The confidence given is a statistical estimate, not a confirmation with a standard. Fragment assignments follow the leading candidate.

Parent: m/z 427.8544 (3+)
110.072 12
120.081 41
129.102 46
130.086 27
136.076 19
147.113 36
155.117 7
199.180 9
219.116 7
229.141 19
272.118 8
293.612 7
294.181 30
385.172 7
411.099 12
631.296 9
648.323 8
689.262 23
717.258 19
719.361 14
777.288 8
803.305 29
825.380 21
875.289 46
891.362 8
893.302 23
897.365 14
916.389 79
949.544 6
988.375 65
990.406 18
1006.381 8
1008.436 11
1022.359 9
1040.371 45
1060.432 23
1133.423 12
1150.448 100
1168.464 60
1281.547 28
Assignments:
- y(1), 147.113
- y(2), 294.181
- y(8), 1008.436
- y(9), 1168.464
- b(5), 717.258
- b(8), 988.375
- y(1)-H2O, 129.102
- y(1)-NH3, 130.086
- y(9)-H2O, 1150.448
- a(5), 689.262
- precursor, 1281.547
- F immonium, 120.081
- Y immonium, 136.076
Interpretation: IC[Carbamidomethyl]LYEVGDFK with a calcium ion in place of two protons (+37.947 Da) (unlocalised) (strong, 90%)
Protein: Crystallin, beta B1,-like 2 (crybb1l2, A7E2K5)

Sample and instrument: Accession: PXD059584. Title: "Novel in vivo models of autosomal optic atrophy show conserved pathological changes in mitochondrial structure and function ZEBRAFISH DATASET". Sample: Danio rerio. Experimental condition: material: larval heads. The proteins underwent trypsin digestion. Measured on Q Exactive. Fragment peaks have been charge-reduced to 1+ wherever their charge could be determined.